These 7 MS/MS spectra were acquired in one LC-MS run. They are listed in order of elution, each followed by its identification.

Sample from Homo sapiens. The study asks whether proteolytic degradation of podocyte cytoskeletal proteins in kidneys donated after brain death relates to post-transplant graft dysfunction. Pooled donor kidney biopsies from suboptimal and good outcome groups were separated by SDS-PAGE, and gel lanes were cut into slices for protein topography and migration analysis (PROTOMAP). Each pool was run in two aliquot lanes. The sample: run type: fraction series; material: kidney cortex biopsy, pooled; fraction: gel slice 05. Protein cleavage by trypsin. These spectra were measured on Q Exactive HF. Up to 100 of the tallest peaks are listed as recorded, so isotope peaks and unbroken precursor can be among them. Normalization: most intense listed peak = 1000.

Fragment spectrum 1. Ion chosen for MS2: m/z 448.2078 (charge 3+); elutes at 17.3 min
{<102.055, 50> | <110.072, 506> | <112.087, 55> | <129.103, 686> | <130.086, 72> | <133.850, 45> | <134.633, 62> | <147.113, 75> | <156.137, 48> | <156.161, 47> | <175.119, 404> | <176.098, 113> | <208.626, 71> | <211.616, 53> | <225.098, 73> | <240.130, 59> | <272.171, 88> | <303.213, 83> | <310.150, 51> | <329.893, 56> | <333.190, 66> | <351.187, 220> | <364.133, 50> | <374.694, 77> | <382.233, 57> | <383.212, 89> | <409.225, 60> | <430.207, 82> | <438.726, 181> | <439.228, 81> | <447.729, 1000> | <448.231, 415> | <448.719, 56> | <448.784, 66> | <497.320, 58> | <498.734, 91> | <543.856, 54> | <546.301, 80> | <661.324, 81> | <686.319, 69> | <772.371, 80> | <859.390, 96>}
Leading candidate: TSASHSSASGHTGR (prob. 0.90)
Fragment assignments:
- 110.072: immonium H
- 112.087: immonium R-NH3
- 175.119: y1
- 333.190: y3
- 430.207: y9++
- 498.734: y10++
- 772.371: y8
- 859.390: y9

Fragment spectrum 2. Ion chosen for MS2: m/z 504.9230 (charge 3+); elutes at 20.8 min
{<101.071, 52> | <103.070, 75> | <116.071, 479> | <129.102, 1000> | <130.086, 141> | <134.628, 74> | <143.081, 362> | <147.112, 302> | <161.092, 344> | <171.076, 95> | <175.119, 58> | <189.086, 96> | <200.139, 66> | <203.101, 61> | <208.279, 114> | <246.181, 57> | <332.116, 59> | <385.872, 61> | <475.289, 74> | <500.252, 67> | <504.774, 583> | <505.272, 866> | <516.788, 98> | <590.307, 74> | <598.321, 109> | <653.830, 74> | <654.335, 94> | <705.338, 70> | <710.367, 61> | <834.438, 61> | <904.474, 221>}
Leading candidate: STEYKAKDDTQVK (prob. 0.99)
Fragment assignments:
- 101.071: immonium Q
- 129.102: y1-H2O
- 130.086: y1-NH3
- 147.112: y1
- 161.092: a2
- 171.076: b2-H2O
- 189.086: b2
- 200.139: int(KA)
- 246.181: y2
- 475.289: y4
- 516.788: y9++
- 590.307: y5
- 598.321: y10++
- 653.830: y11-H2O++
- 654.335: y11-NH3++
- 705.338: y6
- 904.474: y8

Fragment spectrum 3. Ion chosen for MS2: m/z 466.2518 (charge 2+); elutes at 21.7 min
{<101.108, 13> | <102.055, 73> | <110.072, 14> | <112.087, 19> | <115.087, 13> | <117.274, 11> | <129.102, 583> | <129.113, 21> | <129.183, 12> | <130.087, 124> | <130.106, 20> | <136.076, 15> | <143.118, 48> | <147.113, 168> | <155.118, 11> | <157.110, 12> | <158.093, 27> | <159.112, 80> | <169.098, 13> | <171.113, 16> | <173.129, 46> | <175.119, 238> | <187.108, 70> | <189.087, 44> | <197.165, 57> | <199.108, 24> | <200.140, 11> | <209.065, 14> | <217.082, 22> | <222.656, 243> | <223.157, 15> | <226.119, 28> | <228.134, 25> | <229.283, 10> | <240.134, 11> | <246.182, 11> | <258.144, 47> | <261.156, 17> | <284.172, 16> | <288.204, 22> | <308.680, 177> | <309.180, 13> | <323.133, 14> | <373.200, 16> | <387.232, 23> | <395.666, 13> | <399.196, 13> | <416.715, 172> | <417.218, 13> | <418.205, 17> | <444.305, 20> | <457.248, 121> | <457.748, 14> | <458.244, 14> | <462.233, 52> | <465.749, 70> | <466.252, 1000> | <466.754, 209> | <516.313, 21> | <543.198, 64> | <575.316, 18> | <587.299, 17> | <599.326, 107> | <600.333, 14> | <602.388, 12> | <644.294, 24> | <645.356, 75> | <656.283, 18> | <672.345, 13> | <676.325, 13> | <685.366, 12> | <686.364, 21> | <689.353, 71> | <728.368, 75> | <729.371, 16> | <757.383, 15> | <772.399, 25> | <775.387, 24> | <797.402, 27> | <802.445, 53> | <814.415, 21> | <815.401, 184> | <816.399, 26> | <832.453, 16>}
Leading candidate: VSEGDRLR (prob. 0.85) or RAELEASR (prob. 0.10)
Another sequence also explains some of the peaks.
Fragment assignments for the leading candidate:
- 102.055: immonium E
- 112.087: immonium R-NH3
- 129.113: immonium R
- 157.110: y1-H2O
- 158.093: y1-NH3
- 159.112: a2
- 169.098: b2-H2O
- 175.119: y1
- 187.108: b2
- 288.204: y2
- 308.680: y5++
- 309.180: y5++ isotope
- 373.200: y6++
- 416.715: y7++
- 417.218: y7++ isotope
- 444.305: y3
- 457.248: prec-H2O++
- 457.748: prec-H2O++ isotope
- 466.252: prec++
- 466.754: prec++ isotope
- 599.326: y5-NH3
- 600.333: y5-NH3 isotope
- 644.294: b6
- 728.368: y6-NH3
- 729.371: y6-NH3 isotope
- 757.383: b7
- 814.415: y7-H2O
- 815.401: y7-NH3
- 816.399: y7-NH3 isotope

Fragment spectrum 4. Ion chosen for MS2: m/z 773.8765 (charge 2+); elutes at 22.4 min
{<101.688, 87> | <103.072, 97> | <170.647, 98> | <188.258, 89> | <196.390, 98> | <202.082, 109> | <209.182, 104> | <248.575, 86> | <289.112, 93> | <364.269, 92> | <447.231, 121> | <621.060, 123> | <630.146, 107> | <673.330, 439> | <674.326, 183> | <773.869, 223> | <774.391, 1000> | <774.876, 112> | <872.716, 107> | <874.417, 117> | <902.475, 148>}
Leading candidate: SNSLDQKTPEANSR (prob. 0.90)
Fragment assignments:
- 202.082: b2
- 289.112: b3
- 447.231: y4
- 673.330: y6
- 874.417: b8
- 902.475: y8

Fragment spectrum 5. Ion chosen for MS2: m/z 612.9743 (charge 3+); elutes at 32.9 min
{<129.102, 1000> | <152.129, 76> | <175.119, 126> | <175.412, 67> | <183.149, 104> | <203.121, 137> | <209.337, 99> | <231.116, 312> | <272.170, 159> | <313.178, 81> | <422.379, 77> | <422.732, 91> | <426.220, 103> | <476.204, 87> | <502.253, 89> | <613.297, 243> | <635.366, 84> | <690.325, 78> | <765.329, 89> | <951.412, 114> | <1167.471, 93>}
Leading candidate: KVMVIVTDGESHDNHR (prob. 0.90)
Fragment assignments:
- 175.119: y1
- 426.220: y3
- 476.204: y8++
- 690.325: y12++
- 765.329: y6
- 951.412: y8
- 1167.471: y10

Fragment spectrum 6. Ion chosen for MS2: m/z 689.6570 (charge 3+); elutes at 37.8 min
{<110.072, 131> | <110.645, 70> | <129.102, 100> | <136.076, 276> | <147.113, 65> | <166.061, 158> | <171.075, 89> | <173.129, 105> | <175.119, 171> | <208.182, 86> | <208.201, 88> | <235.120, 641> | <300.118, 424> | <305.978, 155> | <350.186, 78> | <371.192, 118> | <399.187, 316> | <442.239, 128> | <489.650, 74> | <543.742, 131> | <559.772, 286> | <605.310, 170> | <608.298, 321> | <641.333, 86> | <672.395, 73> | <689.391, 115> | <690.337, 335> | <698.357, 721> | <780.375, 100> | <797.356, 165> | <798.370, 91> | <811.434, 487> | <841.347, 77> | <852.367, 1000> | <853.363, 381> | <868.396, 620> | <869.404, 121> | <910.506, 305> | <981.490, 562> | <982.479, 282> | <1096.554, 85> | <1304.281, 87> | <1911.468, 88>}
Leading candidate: YC[Carbamidomethyl]EKRDPHLAC[Carbamidomethyl]VAYER (prob. 0.90)
Fragment assignments:
- 110.072: immonium H
- 136.076: immonium Y
- 175.119: y1
- 235.120: int(PH)
- 399.187: y6++
- 543.742: b8++
- 559.772: y9++
- 608.298: y10++
- 797.356: y6
- 852.367: b6
- 853.363: b6 isotope
- 868.396: y7
- 869.404: y7 isotope
- 981.490: y8

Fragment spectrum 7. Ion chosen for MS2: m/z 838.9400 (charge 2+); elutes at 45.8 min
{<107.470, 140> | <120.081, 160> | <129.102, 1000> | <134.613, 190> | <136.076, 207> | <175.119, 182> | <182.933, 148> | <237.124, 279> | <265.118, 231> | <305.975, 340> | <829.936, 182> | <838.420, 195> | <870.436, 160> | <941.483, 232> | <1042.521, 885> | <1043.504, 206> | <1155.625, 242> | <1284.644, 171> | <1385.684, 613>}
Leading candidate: KYTEITATYFQGVR (prob. 0.99)
Fragment assignments:
- 120.081: immonium F
- 136.076: immonium Y
- 175.119: y1
- 829.936: prec-H2O++
- 870.436: y7
- 941.483: y8
- 1042.521: y9
- 1155.625: y10
- 1284.644: y11
- 1385.684: y12